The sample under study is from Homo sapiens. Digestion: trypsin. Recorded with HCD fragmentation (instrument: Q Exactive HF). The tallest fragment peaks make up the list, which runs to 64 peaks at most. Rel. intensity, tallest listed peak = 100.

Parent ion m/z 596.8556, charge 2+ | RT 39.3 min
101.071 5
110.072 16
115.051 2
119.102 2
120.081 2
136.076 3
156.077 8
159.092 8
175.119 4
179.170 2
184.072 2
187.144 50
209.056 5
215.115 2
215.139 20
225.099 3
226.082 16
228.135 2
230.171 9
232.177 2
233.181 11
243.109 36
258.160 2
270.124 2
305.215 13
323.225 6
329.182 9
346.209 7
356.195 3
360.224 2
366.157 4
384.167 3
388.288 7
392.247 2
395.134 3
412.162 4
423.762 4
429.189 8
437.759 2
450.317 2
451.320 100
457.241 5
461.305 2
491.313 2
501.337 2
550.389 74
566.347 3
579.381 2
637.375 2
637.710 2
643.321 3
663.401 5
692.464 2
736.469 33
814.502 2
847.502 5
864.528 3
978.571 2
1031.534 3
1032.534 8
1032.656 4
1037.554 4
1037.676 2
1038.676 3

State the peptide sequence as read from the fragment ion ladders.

The precursor is at m/z 596.8556, its charge is 2+, and its neutral mass is 1191.697 Da.

y series, C-terminal end first, starting from the mass of water plus a proton (19.018):
y1 451.320: +432.302 = K(+304.21)
y2 550.389: +99.069 = V
y3 736.469: +186.080 = W
y4 864.528: +128.059 = Q
y5 978.571: +114.043 = N
What is left from the last y ion to MH+: 214.13 = a mass that would fit L/I + T

Starting from a proton (1.007), the b series reads from the N-terminus:
b2 215.139: +214.132 = a mass that would fit L/I + T
b3 329.182: +114.043 = N
b4 457.241: +128.059 = Q
b5 643.321: +186.080 = W
Difference between MH+ less water and the last b ion: 531.37 = a mass that would fit K(+304.21) + V

That gives {214.132}NQWVK[+304.2071]; these steps do not settle the rest.

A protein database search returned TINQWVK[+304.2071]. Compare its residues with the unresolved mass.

The gap of 214.132 is TI, calculated 214.132.
Total: 1191.694 Da calculated, 1191.697 Da from the precursor.

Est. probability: 0.95
Assignments: 451.320 y1 | 550.389 y2 | 187.144 a2 | 243.109 int NQ | 736.469 y3 | 215.139 b2 | 305.215 cleaved tag | 329.182 b3 | 429.189 int NQW | 159.092 W immonium | 457.241 b4 | 847.502 y4-NH3 | 101.071 Q immonium | 356.195 int INQ | 864.528 y4 | 643.321 b5 | 228.135 int IN | 978.571 y5 | 215.115 int NQ-CO